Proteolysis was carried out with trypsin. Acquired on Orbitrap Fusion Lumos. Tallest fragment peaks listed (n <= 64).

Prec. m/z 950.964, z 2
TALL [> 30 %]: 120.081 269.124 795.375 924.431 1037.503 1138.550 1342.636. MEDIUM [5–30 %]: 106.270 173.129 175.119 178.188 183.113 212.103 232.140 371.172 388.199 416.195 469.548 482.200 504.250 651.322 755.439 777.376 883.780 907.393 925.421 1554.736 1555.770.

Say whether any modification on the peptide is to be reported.
None to report.

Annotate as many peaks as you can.
795.375  y(9)
1138.550  y(12)
120.081  immonium F
1037.503  y(11)
1342.636  y(14)
269.124  int PNG
504.250  y(6)
212.103  int PN
651.322  y(7)
777.376  y(16)(2+)
183.113  b(2)-H2O
416.195  int FPNG
907.393  y(10)-NH3
175.119  y(1)
173.129  a(2)
232.140  y(2)

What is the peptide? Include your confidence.
VTFPNGFTLEGSFGSGAGR
Probability correct: 0.99

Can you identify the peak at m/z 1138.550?
m/z: 1138.550 | Ion: y(12) | Description: the last 12 residues (TLEGSFGSGAGR), charge 1+

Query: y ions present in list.
y1, y2, y6, y7, y9, y11, y12, y14 and y16.

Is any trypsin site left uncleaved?
It has none.